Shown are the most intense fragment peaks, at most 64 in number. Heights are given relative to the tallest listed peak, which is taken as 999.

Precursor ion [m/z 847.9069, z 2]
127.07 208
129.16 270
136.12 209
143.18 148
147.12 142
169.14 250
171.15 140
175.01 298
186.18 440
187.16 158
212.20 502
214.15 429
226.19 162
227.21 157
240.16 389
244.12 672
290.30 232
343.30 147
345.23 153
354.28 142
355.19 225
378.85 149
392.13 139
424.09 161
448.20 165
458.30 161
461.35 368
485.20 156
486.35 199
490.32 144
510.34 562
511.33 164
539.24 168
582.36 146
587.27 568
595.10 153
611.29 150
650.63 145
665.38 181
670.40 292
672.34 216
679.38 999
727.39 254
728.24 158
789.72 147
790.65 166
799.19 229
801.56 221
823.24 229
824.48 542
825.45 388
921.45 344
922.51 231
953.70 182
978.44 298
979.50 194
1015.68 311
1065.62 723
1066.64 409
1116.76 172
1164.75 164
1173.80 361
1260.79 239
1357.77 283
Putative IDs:
1. GS[Phospho]LPSGTTIEWLEPK, secure, 99%
Chemical formula: C73H116N17O27P; Precursor error: +1.7 ppm; Protein: Oxysterol-binding protein-related protein 11 (OSBPL11, Q9BXB4); Taxon: Homo sapiens; Neutral mass: 1693.799 Da; Order not shown by the fragments: G1-L3, T8-I9, L12-E13
Annotated peaks: 127.07 [b2-H3PO4], 129.16 [y1-H2O], 147.12 [y1], 226.19 [y2-H2O], 240.16 [b3-H3PO4], 244.12 [y2], 486.35 [y4], 582.36 [b7-H3PO4], 587.27 [y10++], 672.34 [y5], 679.38 [y12++], 799.19 [p-H3PO4++], 801.56 [y6], 1015.68 [y8], 1116.76 [y9], 1173.80 [y10], 1260.79 [y11], 1357.77 [y12]

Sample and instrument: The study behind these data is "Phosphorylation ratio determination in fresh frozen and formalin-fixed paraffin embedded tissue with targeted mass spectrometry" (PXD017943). The material is from Homo sapiens. Conditions of this sample: material: formalin-fixed paraffin-embedded brain tissue; clinical group: glioblastoma multiforme. The instrument in this experiment was Orbitrap Fusion Lumos. MS2 resolution: low (0.5 m/z tolerance).